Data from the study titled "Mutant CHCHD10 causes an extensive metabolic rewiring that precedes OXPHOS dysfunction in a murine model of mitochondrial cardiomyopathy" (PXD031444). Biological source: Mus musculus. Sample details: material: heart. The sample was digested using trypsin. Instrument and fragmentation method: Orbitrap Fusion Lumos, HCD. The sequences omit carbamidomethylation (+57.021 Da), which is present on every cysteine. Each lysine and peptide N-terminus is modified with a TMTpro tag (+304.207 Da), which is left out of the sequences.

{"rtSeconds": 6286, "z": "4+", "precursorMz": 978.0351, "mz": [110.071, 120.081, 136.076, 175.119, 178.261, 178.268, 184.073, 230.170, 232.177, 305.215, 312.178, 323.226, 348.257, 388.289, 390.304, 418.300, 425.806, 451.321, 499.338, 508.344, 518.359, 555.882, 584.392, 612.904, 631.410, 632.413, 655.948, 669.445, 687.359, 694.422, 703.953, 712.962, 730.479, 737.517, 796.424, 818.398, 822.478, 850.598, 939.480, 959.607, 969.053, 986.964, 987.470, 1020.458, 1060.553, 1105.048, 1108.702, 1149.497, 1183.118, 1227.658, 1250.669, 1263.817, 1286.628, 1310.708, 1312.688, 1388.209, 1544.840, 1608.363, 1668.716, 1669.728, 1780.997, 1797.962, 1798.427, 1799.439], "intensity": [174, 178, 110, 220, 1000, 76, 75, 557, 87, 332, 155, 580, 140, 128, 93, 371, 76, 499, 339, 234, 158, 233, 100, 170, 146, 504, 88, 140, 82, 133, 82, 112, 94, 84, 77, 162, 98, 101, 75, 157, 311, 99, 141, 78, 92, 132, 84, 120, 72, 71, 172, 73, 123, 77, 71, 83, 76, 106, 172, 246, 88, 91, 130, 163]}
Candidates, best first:
* KLFIGGLSFETTEESLRN(deam)YYEQWGK, probability 50%
* KLFIGGLSFETTEESLRNYYEQWGK isolated at M+1, probability 35%
Either deamidation, or the instrument picked a heavier isotope.
Observed mass: 3908.111 Da
Annotation for the first candidate: 120.081 is immonium F, 136.076 is immonium Y, 305.215 is tag ion, 425.806 is b(2)^2, 451.321 is y(1), 499.338 is b(3)^2, 508.344 is y(2), 555.882 is b(4)^2, 584.392 is b(5)^2, 612.904 is b(6)^2, 669.445 is b(7)^2, 694.422 is y(3), 703.953 is b(8)-H2O^2, 712.962 is b(8)^2, 737.517 is b(1), 822.478 is y(4), 850.598 is b(2), 939.480 is y(12)^2, 1105.048 is y(15)^2, 1286.628 is y(18)^2, 1608.363 is b(22)^2